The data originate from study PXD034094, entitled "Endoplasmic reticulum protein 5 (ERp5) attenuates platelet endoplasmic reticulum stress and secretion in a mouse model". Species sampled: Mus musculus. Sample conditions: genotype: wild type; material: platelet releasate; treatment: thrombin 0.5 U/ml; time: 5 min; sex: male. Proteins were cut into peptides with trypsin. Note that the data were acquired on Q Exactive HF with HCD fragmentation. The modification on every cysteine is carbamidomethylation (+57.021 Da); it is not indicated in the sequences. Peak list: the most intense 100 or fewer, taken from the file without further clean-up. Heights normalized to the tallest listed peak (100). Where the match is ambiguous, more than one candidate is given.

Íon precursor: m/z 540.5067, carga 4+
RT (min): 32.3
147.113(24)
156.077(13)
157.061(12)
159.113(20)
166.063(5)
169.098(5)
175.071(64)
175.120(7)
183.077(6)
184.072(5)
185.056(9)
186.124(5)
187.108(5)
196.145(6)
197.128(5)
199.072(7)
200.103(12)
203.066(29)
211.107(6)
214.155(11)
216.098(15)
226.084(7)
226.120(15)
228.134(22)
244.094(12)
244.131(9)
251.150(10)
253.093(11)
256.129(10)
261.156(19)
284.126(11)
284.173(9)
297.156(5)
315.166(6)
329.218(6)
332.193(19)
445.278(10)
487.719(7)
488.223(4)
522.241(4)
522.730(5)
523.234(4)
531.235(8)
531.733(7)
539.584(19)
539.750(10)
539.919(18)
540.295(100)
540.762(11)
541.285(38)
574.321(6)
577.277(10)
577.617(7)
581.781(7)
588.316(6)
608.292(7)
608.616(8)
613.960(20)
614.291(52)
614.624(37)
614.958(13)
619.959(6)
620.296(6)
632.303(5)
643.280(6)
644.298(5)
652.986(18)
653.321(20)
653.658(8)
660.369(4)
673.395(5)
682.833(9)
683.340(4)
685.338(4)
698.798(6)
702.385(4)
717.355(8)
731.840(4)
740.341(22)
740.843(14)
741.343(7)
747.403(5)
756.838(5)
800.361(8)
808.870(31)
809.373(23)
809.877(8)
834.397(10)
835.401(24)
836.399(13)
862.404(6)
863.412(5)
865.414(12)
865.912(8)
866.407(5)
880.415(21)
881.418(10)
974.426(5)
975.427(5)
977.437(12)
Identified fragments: 147.113 -> y1 +K | 261.156 -> y2 +N | 332.193 -> y3 +A | 445.278 -> y4 +I | 574.321 -> y5 +E | 702.385 -> y6 +Q | 862.404 -> y7 +C | 977.437 -> y8 +D | 581.781 -> y10++ +GK | 632.303 -> y11++ +T | 682.833 -> y12++ +T | 740.341 -> y13++ +D | 808.870 -> y14++ +H | 865.414 -> y15++ +I | 577.277 -> y15+++ | 619.959 -> y16+++ +Q | 652.986 -> y17+++ +V | 203.066 -> b2 +DS | 244.131 -> y2-NH3 | 315.166 -> y3-NH3 | 800.361 -> y14-NH3++ | 185.056 -> b2-H2O | 284.126 -> b3-H2O | 175.071 -> a2 | 577.617 -> y15+++ M+1 | 620.296 -> y16+++ M+1 | 653.321 -> y17+++ M+1 | 653.658 -> y17+++ M+2 | 683.340 -> y12++ M+1 | 740.843 -> y13++ M+1 | 741.343 -> y13++ M+2 | 809.373 -> y14++ M+1 | 809.877 -> y14++ M+2 | 863.412 -> y7 M+1 | 865.912 -> y15++ M+1 | 866.407 -> y15++ M+2
Shortlist: {"DSVQIHDTTGKDCQEIANK": 0.99}
Mods: only the fixed ones
Calculated mass: 2157.9961 Da
Matched intensity: 38%
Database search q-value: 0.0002
Protein: Fibrinogen gamma chain (Fgg, Q8VCM7)
Position in protein: 166-184
Organism: Mus musculus
Neutral mass: 2157.998 Da